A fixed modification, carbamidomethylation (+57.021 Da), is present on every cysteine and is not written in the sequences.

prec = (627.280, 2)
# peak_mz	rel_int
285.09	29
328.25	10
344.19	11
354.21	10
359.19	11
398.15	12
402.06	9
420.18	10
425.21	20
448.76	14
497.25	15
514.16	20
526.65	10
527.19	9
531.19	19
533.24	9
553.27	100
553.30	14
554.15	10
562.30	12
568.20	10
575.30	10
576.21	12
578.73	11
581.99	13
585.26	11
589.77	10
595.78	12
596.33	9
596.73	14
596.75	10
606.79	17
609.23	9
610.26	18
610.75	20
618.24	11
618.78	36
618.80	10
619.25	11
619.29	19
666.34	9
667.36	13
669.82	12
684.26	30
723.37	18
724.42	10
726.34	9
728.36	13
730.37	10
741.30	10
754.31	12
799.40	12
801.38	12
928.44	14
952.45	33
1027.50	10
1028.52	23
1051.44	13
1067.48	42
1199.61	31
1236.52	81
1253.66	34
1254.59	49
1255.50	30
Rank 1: WDNDGLGASYR
Assignment confidence: near certain
Mods: none
From protein: Elongation factor G (fusA, B8H414)
Observed mass: 1252.545 Da
Peptide ends: one end was not made by the enzyme
Order taken from the database: N3-D4, G7-A8, S9-R11
Peaks accounted for: 398.15 b3-H2O | 425.21 y3 | 514.16 b4-NH3 | 531.19 b4 | 553.27 y5 | 618.78 p-NH3++ | 666.34 y6 | 684.26 b6-NH3 | 723.37 y7 | 952.45 y9 | 1067.48 y10

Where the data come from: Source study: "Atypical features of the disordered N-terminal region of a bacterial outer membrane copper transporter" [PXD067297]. Sampled organism(s): Caulobacter vibrioides NA1000. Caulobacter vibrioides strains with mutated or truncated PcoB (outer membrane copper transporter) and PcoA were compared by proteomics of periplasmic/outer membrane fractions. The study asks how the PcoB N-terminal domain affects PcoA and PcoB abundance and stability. Experimental condition: strain: NA1000; medium: PYE. Digest: trypsin. Mass spectrometer: timsTOF Pro.